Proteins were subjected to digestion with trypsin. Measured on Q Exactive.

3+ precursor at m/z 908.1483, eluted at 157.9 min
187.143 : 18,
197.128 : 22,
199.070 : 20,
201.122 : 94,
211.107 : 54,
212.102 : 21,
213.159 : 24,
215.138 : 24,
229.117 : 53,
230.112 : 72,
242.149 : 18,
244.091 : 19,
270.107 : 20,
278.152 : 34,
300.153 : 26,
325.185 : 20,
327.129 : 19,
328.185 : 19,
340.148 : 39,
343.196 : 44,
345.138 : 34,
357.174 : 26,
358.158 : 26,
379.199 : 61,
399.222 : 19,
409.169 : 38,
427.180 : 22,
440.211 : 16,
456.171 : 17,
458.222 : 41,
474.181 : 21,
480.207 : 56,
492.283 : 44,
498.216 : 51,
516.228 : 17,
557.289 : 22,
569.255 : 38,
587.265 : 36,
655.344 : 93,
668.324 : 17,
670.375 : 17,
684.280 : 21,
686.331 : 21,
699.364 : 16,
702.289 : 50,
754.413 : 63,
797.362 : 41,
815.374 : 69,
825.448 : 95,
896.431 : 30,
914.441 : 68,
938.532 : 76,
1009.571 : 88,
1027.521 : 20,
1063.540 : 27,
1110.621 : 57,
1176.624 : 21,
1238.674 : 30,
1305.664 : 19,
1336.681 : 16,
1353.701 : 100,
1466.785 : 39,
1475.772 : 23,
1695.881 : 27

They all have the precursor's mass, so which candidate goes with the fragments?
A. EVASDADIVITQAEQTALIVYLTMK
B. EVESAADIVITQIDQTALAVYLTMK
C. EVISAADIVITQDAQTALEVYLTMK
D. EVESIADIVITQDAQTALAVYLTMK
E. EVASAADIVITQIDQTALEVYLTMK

Candidate B. b and y ions that find a matching peak: 7 for A, 21 for B, 7 for C, 12 for D and 8 for E.

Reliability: 99%
Fragment assignments:
187.14	int(IT-CO)
197.13	int(IT-H2O)
201.12	a2
211.11	b2-H2O
212.10	int(TQ-H2O)
213.16	int(IV)
215.14	int(IT)
229.12	b2
230.11	int(TQ)
242.15	int(QI)
244.09	int(DQ)
278.15	y2
300.15	int(ADI)
325.19	int(ITQ-H2O)
327.13	int(DQT-H2O)
328.19	int(DIV)
340.15	b3-H2O
343.20	int(ITQ)
345.14	int(DQT)
357.17	int(QID)
358.16	b3
379.20	y3
399.22	int(ADIV)
427.18	b4-H2O
458.22	int(TQID)
492.28	y4
498.22	b5-H2O
516.23	b5
569.26	b6-H2O
587.27	b6
655.34	y5
684.28	b7-H2O
702.29	b7
754.41	y6
797.36	b8-H2O
815.37	b8
825.45	y7
896.43	b9-H2O
914.44	b9
938.53	y8
1009.57	y9
1027.52	b10
1110.62	y10
1238.67	y11
1336.68	y12-NH3
1353.70	y12
1466.79	y13
1695.88	y15